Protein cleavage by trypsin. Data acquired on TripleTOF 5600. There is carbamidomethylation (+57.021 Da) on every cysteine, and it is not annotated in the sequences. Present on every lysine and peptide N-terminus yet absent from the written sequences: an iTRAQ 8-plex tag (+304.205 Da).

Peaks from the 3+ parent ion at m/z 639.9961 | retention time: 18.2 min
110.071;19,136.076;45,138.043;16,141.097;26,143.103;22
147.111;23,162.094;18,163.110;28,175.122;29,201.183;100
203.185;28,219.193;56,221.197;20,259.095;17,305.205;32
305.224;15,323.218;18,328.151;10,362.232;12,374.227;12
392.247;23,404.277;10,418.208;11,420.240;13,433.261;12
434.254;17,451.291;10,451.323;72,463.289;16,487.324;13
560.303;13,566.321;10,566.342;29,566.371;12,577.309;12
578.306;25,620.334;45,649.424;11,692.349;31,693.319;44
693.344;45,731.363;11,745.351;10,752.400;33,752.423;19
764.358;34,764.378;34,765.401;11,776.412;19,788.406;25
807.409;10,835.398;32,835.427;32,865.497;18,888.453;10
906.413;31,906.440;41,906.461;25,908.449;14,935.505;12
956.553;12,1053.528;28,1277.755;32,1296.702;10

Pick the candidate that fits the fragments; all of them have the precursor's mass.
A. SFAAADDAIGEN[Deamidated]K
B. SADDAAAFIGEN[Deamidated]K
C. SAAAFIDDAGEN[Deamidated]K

Option B.

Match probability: 0.99
Interpreted peaks:
ion	m/z
b1	392.247
y1	451.323
b2	463.289
b3-H2O	560.303
y2	566.342
b3	578.306
b4	693.344
y4	752.400
b5	764.378
b6	835.398
y5	865.497
b7-H2O	888.453
b7	906.440
b8	1053.528